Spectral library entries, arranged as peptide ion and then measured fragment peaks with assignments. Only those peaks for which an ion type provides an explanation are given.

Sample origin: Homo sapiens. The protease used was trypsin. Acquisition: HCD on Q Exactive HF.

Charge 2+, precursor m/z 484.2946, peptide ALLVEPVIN
(133.061 999) (y1) | (157.134 239) (a2) | (185.129 304) (b2) | (228.135 51) (y2-H2O) | (229.118 183) (y2-NH3) |
(246.145 256) (y2) | (298.212 309) (b3) | (310.213 51) (int(PVI)) | (326.171 97) (int(VEP)) | (327.203 56) (y3-H2O) |
(369.287 54) (a4) | (397.281 97) (b4) | (439.257 45) (int(LVEP)) | (442.268 40) (y4) | (526.323 29) (b5) |
(623.376 32) (b6)
Certainty: 99%

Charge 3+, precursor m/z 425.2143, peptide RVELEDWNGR
(102.055 460) (imm E) | (112.087 106) (imm R-NH3) | (157.109 77) (y1-H2O) | (158.093 179) (y1-NH3) | (159.092 834) (imm W) |
(175.119 433) (y1) | (215.114 52) (y2-NH3) | (228.181 80) (a2) | (232.141 308) (y2) | (256.177 141) (b2) |
(258.122 114) (y4-NH3++) | (273.134 63) (int(WN-CO)) | (301.129 95) (int(WN)) | (329.157 159) (y3-NH3) | (346.183 671) (y3) |
(357.224 214) (a3) | (368.192 53) (b3-NH3) | (385.219 999) (b3) | (416.157 79) (int(DWN)) | (470.308 223) (a4) |
(498.304 619) (b4) | (532.263 469) (y4) | (599.352 133) (a5) | (627.346 185) (b5) | (647.290 440) (y5) |
(724.363 60) (b6-H2O) | (742.373 433) (b6) | (758.322 94) (y6-H2O) | (776.334 67) (y6)
Certainty: 99%

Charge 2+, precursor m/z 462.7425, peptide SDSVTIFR
(120.081 999) (imm F) | (158.093 55) (y1-NH3) | (175.072 225) (a2) | (175.119 416) (y1) | (203.066 397) (b2) |
(272.087 378) (b3-H2O) | (290.098 79) (b3) | (305.162 225) (y2-NH3) | (322.188 87) (y2) | (352.708 57) (y6-H2O++) |
(435.273 84) (y3) | (536.319 788) (y4) | (635.389 194) (y5) | (722.418 409) (y6)
Certainty: 99%